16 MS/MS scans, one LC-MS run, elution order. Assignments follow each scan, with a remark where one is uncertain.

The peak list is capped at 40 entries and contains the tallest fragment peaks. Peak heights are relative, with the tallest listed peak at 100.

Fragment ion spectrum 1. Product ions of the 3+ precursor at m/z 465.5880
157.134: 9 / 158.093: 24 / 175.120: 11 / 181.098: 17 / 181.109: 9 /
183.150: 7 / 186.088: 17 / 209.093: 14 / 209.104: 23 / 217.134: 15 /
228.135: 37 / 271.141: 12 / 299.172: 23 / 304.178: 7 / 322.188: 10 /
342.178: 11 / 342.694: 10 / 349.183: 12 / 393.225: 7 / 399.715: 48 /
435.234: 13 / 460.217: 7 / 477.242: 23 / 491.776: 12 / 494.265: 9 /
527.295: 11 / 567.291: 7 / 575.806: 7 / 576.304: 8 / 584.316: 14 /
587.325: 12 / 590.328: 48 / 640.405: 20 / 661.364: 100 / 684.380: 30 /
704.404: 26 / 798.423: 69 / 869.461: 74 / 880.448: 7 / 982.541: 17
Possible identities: {"AK(fo)NALAHALQSSR": "highly likely, 90%"}
Calculated mass: 1393.7426 Da
Mass error: -0.3 ppm
Ions assigned:
175.120 y1
349.183 y3
477.242 y4
590.328 y5
661.364 y6
798.423 y7
399.715 y7++
869.461 y8
435.234 y8++
982.541 y9
491.776 y9++
527.295 y10++
584.316 y11++
228.135 b2
342.178 b3
299.172 b6++
158.093 y1-NH3
460.217 y4-NH3
575.806 y11-NH3++
181.109 int(AH-CO)
186.088 int(NA)
209.104 int(AH)
271.141 int(K(fo)N)
322.188 int(LAH)
393.225 int(ALAH)
576.304 y11-NH3++ iso1

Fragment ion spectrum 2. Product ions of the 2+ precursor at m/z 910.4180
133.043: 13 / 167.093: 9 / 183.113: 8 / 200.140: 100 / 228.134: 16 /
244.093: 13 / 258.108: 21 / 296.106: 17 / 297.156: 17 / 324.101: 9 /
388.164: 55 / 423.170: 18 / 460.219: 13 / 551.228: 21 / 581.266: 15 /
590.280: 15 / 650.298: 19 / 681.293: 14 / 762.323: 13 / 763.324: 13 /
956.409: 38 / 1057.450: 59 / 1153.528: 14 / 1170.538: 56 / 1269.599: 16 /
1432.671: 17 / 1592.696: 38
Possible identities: {"NIC(cam)YVITH(cam)GDAKDQE": "more likely than not, 75%", "something unlisted": "less likely, 25%"}
Ions assigned:
590.280 y5
762.323 y7
956.409 y8
1057.450 y9
1170.538 y10
1269.599 y11
1432.671 y12
1592.696 y13
228.134 b2
388.164 b3
551.228 b4
650.298 b5
258.108 y2-H2O
1153.528 y10-NH3
200.140 a2
244.093 int(DQ)
296.106 int(C(cam)Y-CO)
324.101 int(C(cam)Y)
423.170 int(C(cam)YV)
133.043 imm. C(cam)

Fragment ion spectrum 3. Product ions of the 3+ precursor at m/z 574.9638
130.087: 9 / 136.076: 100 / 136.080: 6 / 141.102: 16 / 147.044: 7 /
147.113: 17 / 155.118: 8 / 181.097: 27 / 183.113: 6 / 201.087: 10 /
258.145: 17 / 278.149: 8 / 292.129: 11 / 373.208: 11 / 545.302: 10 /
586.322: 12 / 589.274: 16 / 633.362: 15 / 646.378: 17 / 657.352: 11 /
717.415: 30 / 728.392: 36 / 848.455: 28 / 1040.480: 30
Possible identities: {"(cam)-KAITDAAM(ox)MAEELKK": "more likely than not, 65%", "something unlisted": "less likely, 35%"}
Ions assigned:
147.113 y1
646.378 y5
717.415 y6
848.455 y7
586.322 b5
657.352 b6
728.392 b7
130.087 y1-NH3

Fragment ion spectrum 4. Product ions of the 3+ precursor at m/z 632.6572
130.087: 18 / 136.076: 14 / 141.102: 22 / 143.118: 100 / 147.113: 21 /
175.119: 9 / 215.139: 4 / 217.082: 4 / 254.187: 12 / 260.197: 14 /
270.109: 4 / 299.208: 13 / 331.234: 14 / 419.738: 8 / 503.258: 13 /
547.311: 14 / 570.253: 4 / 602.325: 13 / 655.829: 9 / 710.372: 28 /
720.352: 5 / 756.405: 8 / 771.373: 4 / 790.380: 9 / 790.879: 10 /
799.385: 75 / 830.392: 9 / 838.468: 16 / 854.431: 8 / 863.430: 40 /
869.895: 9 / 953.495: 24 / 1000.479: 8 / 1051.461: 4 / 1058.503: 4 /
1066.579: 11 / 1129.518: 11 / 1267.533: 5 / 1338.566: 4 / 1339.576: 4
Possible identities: {"(cam)-LKGTEDELDKYSEALK": "more likely than not, 80%", "something unlisted": "less likely, 20%"}
Ions assigned:
147.113 y1
260.197 y2
331.234 y3
547.311 y5
710.372 y6
838.468 y7
419.738 y7++
953.495 y8
1066.579 y9
655.829 y11++
720.352 y12++
799.385 y14++
863.430 y15++
299.208 b2
830.392 b7
1058.503 b9
130.087 y1-NH3
790.380 y14-H2O++
854.431 y15-H2O++
141.102 b2-H2O++
143.118 a1
217.082 int(SE)
136.076 imm. Y
790.879 y14-H2O++ iso1

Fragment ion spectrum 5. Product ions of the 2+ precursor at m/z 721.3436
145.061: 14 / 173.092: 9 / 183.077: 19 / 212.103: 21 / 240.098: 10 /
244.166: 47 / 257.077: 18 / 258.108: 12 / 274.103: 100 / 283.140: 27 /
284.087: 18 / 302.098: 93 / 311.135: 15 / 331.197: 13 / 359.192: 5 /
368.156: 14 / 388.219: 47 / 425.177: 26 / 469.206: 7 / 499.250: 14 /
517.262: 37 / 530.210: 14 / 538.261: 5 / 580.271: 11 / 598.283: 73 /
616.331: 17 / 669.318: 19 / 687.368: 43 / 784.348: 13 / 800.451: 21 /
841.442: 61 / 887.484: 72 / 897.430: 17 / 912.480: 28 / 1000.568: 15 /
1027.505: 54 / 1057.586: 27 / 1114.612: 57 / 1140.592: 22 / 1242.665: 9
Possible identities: {"(cam)-DEIDAPNASLDPK": "less likely, 30%", "DE(cam)IDAPNASLDPK": "less likely, 25%", "D(cam)EIDAPNASLDPK": "less likely, 20%", "something unlisted": "less likely, 25%"}
Ions assigned for the first candidate:
244.166 y2
359.192 y3
841.442 y8
912.480 y9
1027.505 y10
1140.592 y11
302.098 b2
530.210 b4
284.087 b2-H2O
145.061 a1
274.103 a2
283.140 int(APN)
598.283 int(PNASLD)

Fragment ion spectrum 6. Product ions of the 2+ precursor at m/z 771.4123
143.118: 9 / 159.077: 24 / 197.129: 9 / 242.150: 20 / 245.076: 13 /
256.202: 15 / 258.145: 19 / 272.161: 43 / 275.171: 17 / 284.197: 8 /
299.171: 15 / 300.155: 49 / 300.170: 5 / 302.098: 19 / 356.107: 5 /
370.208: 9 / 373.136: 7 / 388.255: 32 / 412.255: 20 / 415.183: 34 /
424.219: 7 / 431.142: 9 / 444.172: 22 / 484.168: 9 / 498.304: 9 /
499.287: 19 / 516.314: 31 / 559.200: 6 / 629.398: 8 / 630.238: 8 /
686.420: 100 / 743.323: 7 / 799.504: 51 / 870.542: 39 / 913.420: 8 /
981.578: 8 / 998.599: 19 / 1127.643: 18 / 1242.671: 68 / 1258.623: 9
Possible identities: {"(cam)-IEDEQAIGIQLQK": "about even, 40%", "IE(cam)DEQAIGIQLQK": "less likely, 30%", "something unlisted": "less likely, 30%"}
Ions assigned for the first candidate:
275.171 y2
388.255 y3
516.314 y4
629.398 y5
686.420 y6
799.504 y7
870.542 y8
998.599 y9
1127.643 y10
1242.671 y11
300.155 b2
415.183 b3
743.323 b6
913.420 b8
258.145 y2-NH3
498.304 y4-H2O
499.287 y4-NH3
981.578 y9-NH3
143.118 a1
272.161 a2
242.150 int(IQ)
245.076 int(ED)
284.197 int(IGI)
299.171 int(GIQ)
370.208 int(QLQ)
373.136 int(DEQ)
412.255 int(IGIQ)
444.172 int(DEQA)

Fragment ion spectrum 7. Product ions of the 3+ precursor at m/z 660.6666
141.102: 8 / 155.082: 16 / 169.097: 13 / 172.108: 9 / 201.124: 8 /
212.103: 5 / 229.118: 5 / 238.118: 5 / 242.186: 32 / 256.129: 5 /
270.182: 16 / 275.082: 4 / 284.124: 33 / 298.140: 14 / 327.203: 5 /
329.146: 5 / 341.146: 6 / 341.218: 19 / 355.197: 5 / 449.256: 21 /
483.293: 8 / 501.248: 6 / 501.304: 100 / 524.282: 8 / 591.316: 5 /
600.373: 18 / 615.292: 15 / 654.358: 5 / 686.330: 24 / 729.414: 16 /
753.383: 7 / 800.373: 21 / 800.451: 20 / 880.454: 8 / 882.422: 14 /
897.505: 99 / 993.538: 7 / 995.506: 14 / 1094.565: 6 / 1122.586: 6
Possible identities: {"(cam)-VLAC(cam)NAGGPGEPAEVPGTVK": "more likely than not, 75%", "something unlisted": "less likely, 25%"}
Ions assigned:
501.304 y5
600.373 y6
729.414 y7
800.451 y8
897.505 y9
449.256 y9++
270.182 b2
341.218 b3
501.248 b4
615.292 b5
686.330 b6
800.373 b8
483.293 y5-H2O
242.186 a2
141.102 int(PA-CO)
155.082 int(GP)
169.097 int(PA)
201.124 int(TV)
212.103 int(GGP)
229.118 int(EV)
238.118 int(PGT-H2O)
256.129 int(PGT)
275.082 int(C(cam)N)
284.124 int(PGE)
298.140 int(EPA)
341.146 int(GPGE)
355.197 int(VPGT)

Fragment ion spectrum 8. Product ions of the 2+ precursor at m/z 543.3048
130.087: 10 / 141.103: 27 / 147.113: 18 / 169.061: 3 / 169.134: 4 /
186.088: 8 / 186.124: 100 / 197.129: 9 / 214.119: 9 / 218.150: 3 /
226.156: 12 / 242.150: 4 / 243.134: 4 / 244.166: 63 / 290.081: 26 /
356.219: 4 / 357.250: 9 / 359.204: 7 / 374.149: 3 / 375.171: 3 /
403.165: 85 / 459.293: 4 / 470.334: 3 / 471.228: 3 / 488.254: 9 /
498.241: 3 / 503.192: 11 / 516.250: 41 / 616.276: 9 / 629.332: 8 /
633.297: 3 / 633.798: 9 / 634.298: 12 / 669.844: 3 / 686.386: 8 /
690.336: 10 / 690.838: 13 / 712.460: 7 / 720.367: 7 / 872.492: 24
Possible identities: {"(cam)-GVC(cam)ELLIPK": "more likely than not, 75%", "something unlisted": "less likely, 25%"}
Ions assigned:
147.113 y1
244.166 y2
357.250 y3
470.334 y4
712.460 y6
872.492 y7
214.119 b2
374.149 b3
503.192 b4
616.276 b5
130.087 y1-NH3
226.156 y2-H2O
186.124 a2
243.134 int(EL)
290.081 int(C(cam)E)
356.219 int(ELL)
403.165 int(C(cam)EL)
516.250 int(C(cam)ELL)

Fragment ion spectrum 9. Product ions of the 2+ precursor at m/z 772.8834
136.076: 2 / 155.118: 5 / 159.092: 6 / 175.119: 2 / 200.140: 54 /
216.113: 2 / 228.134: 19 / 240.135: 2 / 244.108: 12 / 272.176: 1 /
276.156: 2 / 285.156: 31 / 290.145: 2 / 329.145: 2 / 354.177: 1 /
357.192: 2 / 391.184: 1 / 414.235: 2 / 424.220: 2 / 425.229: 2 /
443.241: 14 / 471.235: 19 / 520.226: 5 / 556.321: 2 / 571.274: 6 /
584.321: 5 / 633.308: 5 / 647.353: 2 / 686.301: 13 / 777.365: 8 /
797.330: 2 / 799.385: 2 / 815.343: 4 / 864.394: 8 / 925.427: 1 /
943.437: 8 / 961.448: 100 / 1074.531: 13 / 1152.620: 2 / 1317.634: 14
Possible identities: {"(cam)-GIGWIPSGSLEDEK": "more likely than not, 70%", "something unlisted": "less likely, 30%"}
Ions assigned:
276.156 y2
391.184 y3
520.226 y4
633.308 y5
777.365 y7
864.394 y8
961.448 y9
1074.531 y10
1317.634 y12
228.134 b2
285.156 b3
471.235 b4
584.321 b5
943.437 y9-H2O
200.140 a2
443.241 a4
556.321 a5
216.113 int(GW-CO)
244.108 int(GW)
329.145 int(PSGS)
357.192 int(IGW)
571.274 int(PSGSLE)
159.092 imm. W

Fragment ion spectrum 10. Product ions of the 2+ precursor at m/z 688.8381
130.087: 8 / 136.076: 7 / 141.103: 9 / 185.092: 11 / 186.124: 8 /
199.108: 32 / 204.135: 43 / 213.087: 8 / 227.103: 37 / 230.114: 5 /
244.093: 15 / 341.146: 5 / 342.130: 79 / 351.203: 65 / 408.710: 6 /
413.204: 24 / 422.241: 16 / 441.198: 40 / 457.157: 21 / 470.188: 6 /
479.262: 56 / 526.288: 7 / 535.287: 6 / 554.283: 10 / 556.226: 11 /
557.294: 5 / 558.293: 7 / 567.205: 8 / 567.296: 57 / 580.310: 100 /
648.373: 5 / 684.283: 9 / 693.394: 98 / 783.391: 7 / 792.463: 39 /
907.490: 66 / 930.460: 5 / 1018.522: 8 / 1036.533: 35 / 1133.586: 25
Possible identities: no reliable match

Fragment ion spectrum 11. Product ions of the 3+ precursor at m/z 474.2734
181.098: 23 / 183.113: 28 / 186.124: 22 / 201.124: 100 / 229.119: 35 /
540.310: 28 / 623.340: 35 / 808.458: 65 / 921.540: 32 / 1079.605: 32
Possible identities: {"IDLSAIK(cam)IEFSK": "about even, 40%", "something unlisted": "about even, 60%"}
Ions assigned:
623.340 y5
808.458 y6
921.540 y7
1079.605 y9
540.310 y9++
229.119 b2
201.124 a2

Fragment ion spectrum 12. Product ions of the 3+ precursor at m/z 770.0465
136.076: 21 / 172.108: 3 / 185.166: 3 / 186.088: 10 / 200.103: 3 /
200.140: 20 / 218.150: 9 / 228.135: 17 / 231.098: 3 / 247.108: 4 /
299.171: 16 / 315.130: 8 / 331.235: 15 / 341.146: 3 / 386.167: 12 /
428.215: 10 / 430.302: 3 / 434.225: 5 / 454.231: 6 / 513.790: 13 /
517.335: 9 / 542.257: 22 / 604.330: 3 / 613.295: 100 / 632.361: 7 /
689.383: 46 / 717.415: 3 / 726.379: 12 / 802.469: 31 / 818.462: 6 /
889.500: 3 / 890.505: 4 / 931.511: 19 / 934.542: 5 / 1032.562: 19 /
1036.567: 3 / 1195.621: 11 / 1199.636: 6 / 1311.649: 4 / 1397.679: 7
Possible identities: {"(cam)-VAAENAIGQSDYTEIGDSVLAK": "more likely than not, 75%", "something unlisted": "less likely, 25%"}
Ions assigned:
218.150 y2
331.235 y3
430.302 y4
517.335 y5
632.361 y6
689.383 y7
802.469 y8
931.511 y9
1032.562 y10
1195.621 y11
1397.679 y13
228.135 b2
299.171 b3
428.215 b4
542.257 b5
613.295 b6
726.379 b7
200.140 a2
186.088 int(NA)
231.098 int(TE)
315.130 int(AEN)
386.167 int(AAEN)
136.076 imm. Y

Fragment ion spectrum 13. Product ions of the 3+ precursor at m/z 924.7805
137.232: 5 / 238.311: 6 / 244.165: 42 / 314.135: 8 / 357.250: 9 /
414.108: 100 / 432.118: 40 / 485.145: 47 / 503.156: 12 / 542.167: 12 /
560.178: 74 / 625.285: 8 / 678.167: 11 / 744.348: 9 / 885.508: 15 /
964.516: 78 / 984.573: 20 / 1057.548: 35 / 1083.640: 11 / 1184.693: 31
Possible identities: {"C(cam)SN(-nh3)SAGVGEPSETTEVTVVGDKLDIPK": "about even, 40%", "something unlisted": "about even, 60%"}
Ions assigned:
244.165 y2
357.250 y3
885.508 y8
984.573 y9
1083.640 y10
1184.693 y11
964.516 y18++
1057.548 y20++
432.118 b4
503.156 b5
560.178 b6
414.108 b4-H2O
485.145 b5-H2O
542.167 b6-H2O
314.135 int(EPS)

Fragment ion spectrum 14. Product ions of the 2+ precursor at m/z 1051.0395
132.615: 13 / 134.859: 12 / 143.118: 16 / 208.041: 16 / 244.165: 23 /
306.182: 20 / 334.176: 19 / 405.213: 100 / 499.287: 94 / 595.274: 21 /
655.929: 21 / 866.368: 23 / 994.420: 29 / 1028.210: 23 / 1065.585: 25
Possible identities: {"(cam)-IYAMNSEGLGEPALVPGTPK": "about even, 40%", "something unlisted": "about even, 60%"}
Ions assigned:
244.165 y2
499.287 y5
1065.585 y11
334.176 b2
405.213 b3
866.368 b7
143.118 a1
306.182 a2

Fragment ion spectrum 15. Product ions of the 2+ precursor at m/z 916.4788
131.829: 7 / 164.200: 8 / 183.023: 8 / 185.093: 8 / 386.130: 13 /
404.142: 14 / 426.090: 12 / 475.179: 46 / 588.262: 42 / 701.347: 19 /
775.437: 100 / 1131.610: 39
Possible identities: {"(fo)-DSIMILQTQLDSAIQK": "less likely, 35%", "something unlisted": "more likely than not, 65%"}
Ions assigned:
1131.610 y10
475.179 b4
588.262 b5
701.347 b6

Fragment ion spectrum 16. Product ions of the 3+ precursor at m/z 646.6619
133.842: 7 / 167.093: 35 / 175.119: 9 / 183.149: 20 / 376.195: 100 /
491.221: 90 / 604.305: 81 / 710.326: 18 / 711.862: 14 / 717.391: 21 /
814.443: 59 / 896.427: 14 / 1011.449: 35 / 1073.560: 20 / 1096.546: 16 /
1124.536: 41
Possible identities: {"DSVTLH(cam)WDLPLIDGGSR": "more likely than not, 65%", "something unlisted": "less likely, 35%"}
Ions assigned:
175.119 y1
376.195 y4
491.221 y5
604.305 y6
717.391 y7
814.443 y8
711.862 y12++
896.427 b7
1011.449 b8
1124.536 b9
1096.546 a9

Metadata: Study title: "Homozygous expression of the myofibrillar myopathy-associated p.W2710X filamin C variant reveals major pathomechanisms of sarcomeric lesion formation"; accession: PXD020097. Material from Mus musculus was analysed. The study examines homozygous knock-in mice carrying the myofibrillar myopathy-associated filamin C p.W2711X truncation to uncover mechanisms of sarcomeric lesion formation. Type I and type II fibers were laser-microdissected from soleus muscle of homozygous and wild-type mice and compared by label-free spectral-counting proteomics. Experimental condition: material: soleus muscle fiber sarcoplasm, laser-microdissected; extract: tryptic digest. Proteins were proteolysed with trypsin. Spectra from Q Exactive.